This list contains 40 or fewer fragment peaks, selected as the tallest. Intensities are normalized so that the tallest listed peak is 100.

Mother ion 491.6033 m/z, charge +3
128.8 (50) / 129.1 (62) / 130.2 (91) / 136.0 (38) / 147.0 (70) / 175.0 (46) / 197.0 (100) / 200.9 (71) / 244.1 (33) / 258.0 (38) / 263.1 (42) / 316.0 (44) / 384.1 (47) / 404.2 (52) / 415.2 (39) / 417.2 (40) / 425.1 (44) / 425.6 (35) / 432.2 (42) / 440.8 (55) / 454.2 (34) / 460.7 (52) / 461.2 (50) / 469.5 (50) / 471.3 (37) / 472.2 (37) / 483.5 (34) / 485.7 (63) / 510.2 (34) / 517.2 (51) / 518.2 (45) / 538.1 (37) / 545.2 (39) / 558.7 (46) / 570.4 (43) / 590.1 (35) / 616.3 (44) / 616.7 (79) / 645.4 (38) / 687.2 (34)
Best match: QLDDLDKQIEKK
ID confidence: very high, 99%
Lower-ranked matches: n/a
Chemical formula: C63H109N17O23
Calculated mass: 1471.7882 Da
Explained intensity: 21%
Bonds covered: 6 of 11
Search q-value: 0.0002
Source protein: Rho termination factor-like (Tery_0149, Q11A30)
Location: 7-18
Organism: Trichodesmium erythraeum
Stretches of unproven order: Q1-L2, D4-K7, E10-K11
What each peak is:
147.0 y1
404.2 y3
517.2 y4
645.4 y5
558.7 y9²⁺
616.7 y10²⁺
485.7 prec-H2O³⁺

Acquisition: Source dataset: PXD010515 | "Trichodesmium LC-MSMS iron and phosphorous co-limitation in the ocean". This one is from Trichodesmium erythraeum IMS101. Conditions of this sample: strain: IMS101. Cleaved with trypsin. The instrument was Orbitrap Fusion. The fragment scans are low resolution (about ±0.5 m/z).